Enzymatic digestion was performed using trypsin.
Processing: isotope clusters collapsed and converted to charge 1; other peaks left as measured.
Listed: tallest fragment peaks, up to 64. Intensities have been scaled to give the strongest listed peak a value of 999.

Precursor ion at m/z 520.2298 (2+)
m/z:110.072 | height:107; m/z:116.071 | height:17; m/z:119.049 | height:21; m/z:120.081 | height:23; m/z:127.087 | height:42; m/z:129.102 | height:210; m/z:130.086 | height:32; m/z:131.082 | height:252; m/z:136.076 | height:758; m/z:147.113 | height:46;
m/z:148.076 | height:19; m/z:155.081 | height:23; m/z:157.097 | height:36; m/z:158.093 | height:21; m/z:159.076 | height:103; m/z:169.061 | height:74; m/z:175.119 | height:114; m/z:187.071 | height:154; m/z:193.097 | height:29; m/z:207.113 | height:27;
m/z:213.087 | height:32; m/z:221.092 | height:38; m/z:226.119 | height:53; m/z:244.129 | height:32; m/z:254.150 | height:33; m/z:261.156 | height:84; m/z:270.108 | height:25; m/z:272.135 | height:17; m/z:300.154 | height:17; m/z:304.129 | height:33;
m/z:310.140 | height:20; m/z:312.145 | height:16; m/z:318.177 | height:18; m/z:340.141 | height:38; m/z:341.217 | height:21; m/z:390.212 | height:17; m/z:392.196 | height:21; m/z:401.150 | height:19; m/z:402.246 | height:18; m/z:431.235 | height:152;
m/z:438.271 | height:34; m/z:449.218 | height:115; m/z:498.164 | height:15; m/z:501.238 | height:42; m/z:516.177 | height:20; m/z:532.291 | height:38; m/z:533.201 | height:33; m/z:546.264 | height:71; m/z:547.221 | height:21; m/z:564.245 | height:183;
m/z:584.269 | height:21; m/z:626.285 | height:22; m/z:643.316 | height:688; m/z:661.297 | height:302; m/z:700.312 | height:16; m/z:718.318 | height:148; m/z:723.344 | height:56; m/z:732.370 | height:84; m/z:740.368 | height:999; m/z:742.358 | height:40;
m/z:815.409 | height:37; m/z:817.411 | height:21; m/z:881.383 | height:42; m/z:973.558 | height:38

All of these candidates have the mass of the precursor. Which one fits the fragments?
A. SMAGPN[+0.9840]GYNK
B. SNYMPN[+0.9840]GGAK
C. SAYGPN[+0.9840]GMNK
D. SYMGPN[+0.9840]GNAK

Selected: C, SAYGPN[+0.9840]GMNK.

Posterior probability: 99%
Labelled peaks:
y1: 147.113
y2: 261.156
y3: 392.196
y4: 449.218
y5: 564.245
y6: 661.297
y7: 718.318
y8: 881.383
b2: 159.076
y1-H2O: 129.102
y1-NH3: 130.086
y2-NH3: 244.129
y5-NH3: 547.221
b3-H2O: 304.129
a2: 131.082
int(GPN[+0.9840]): 270.108
int(PN[+0.9840]GM): 401.150
immonium Y: 136.076